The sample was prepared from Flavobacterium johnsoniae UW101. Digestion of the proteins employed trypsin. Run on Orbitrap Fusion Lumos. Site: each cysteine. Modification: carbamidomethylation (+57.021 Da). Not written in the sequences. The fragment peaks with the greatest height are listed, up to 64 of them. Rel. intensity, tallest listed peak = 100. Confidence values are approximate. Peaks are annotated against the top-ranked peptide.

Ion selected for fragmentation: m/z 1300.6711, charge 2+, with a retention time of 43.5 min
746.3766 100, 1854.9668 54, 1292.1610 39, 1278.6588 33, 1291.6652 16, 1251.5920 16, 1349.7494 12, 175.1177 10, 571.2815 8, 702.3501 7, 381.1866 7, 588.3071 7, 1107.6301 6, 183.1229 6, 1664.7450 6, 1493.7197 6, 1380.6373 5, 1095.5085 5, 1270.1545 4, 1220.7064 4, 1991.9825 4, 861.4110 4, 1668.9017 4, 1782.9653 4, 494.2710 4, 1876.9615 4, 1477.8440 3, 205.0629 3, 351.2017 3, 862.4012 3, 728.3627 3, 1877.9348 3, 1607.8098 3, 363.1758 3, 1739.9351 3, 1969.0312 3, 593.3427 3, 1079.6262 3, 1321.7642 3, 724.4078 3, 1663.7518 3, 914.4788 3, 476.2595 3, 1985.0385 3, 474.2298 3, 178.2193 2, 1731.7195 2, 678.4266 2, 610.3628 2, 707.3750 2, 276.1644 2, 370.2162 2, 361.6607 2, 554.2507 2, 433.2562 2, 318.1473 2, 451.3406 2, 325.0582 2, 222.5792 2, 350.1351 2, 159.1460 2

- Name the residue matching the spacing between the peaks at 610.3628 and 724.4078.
  Observed difference: 114.0450. Matching residue: asparagine (N). Residue mass: 114.0429.

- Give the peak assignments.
  175.1177 [y1 +R], 276.1644 [y2 +T], 588.3071 [y5 +PNT], 746.3766 [y7 +GT], 861.4110 [y8 +D], 1095.5085 [y10 +YA], 1251.5920 [y12 +GV], 1380.6373 [y13 +E], 1493.7197 [y14 +L], 183.1229 [b1 +(+26)-R], 610.3628 [b5], 724.4078 [b6 +N], 1107.6301 [b11], 1220.7064 [b12 +L], 1349.7494 [b13 +E], 1668.9017 [b16 +GVY], 1739.9351 [b17 +A], 1854.9668 [b18 +D], 474.2298 [y4-NH3], 571.2815 [y5-NH3], 728.3627 [y7-H2O], 381.1866 [b3-NH3], 494.2710 [b4-NH3], 593.3427 [b5-NH3], 707.3750 [b6-NH3], 370.2162 [a3], 1079.6262 [a11], 1291.6652 [p-H2O 2+], 1292.1610 [p-NH3 2+], 350.1351 [internal-YAD]

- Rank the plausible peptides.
  (+26)-RNTLVNGGGVILEGVYADGTPNTTR (0.90)